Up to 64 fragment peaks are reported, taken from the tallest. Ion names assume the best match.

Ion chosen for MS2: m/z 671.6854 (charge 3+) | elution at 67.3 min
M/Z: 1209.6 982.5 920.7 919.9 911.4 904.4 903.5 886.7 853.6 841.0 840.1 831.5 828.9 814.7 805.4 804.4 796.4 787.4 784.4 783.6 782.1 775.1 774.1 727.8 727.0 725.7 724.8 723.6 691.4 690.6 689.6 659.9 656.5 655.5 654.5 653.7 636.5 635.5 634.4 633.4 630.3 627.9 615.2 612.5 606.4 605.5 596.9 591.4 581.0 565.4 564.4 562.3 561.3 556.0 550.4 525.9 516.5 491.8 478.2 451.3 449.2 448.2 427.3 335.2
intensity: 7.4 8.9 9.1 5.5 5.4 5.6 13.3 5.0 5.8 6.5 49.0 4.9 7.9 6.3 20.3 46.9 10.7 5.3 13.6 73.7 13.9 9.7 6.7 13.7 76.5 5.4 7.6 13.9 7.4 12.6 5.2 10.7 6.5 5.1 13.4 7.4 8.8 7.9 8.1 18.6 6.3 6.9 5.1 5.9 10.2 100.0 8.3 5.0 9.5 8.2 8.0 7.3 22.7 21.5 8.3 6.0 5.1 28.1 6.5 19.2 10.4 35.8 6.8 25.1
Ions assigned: 335.2: y2; 448.2: y3; 561.3: y4; 804.4: y6; 903.5: y7; 516.5: y8++; 581.0: y9++; 633.4: b3; 796.4: b4; 853.6: b5; 982.5: b6; 491.8: b6++; 556.0: b7++; 1209.6: b8; 727.0: b10++; 783.6: b11++; 840.1: b12++; 919.9: b13++; 787.4: y6-NH3; 605.5: b8++ or a3; 449.2: y3 isotope; 562.3: y4 isotope; 634.4: b3 isotope; 805.4: y6 isotope; 904.4: y7 isotope
Leading candidate: [+304.2071]-SLQYGEQVNEILC[+57.0215]R (confidence 99%)
Elemental formula: C80[13C]7H142N22[15N]2O28S | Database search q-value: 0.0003 | From protein: DnaJ homolog subfamily C member 13 (DNAJC13, O75165) | Residues: 2169-2182 | Taxon: Homo sapiens | Neutral mass: 2012.034 Da | Stretches of unproven order: S1-Q3, N9-E10

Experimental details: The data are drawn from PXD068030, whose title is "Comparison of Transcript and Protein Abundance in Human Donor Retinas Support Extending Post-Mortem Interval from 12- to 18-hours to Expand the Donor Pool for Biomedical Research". This one is from Homo sapiens. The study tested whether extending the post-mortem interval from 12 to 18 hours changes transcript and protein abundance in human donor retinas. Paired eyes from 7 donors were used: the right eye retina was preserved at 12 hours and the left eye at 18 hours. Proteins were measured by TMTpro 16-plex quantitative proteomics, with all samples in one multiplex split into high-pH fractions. Proteolysis was carried out with trypsin. MS instrument: Orbitrap Eclipse | fragmentation: CID. Fragments were measured at unit resolution, so match them within 0.5 m/z.